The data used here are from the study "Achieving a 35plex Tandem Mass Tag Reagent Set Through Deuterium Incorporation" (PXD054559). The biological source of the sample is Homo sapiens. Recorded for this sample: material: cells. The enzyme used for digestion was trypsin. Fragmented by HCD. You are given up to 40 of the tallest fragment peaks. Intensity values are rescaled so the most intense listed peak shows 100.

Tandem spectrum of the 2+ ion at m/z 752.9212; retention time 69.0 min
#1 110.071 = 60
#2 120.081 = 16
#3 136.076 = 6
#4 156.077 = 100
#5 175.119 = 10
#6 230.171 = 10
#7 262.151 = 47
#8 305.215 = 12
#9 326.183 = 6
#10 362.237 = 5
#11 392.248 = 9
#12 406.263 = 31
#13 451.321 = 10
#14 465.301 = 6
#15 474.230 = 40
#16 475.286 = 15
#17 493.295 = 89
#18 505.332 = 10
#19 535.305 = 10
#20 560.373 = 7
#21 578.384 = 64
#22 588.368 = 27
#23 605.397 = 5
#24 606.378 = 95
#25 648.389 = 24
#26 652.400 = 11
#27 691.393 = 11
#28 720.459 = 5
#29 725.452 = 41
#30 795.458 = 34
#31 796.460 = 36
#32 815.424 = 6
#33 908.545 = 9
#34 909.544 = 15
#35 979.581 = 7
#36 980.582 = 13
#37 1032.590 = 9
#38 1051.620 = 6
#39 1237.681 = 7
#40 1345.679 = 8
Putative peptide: (tmtpro)-TELFIAAEGIH (99%)
Modified residues: a TMTpro tag on the N-terminus; Chemical formula: C63[13C]7H110N14[15N]2O20; Theoretical neutral mass: 1503.8258 Da; Bonds covered: 8 of 10; Organism: Homo sapiens; Observed mass: 1503.828 Da; Specificity: one end was not made by the enzyme
Peak assignments:
#1 110.071 = 60 imm H
#2 120.081 = 16 imm F
#3 136.076 = 6 unknown
#4 156.077 = 100 y1+
#5 175.119 = 10 unknown
#6 230.171 = 10 unknown
#7 262.151 = 47 unknown
#8 305.215 = 12 tag ion
#9 326.183 = 6 y3+
#10 362.237 = 5 unknown
#11 392.248 = 9 unknown
#12 406.263 = 31 b1+
#13 451.321 = 10 unknown
#14 465.301 = 6 unknown
#15 474.230 = 40 unknown
#16 475.286 = 15 unknown
#17 493.295 = 89 unknown
#18 505.332 = 10 unknown
#19 535.305 = 10 b2+
#20 560.373 = 7 unknown
#21 578.384 = 64 unknown
#22 588.368 = 27 unknown
#23 605.397 = 5 unknown
#24 606.378 = 95 unknown
#25 648.389 = 24 b3+
#26 652.400 = 11 unknown
#27 691.393 = 11 unknown
#28 720.459 = 5 unknown
#29 725.452 = 41 unknown
#30 795.458 = 34 b4+
#31 796.460 = 36 unknown
#32 815.424 = 6 unknown
#33 908.545 = 9 b5+
#34 909.544 = 15 unknown
#35 979.581 = 7 b6+
#36 980.582 = 13 unknown
#37 1032.590 = 9 unknown
#38 1051.620 = 6 unknown
#39 1237.681 = 7 unknown
#40 1345.679 = 8 unknown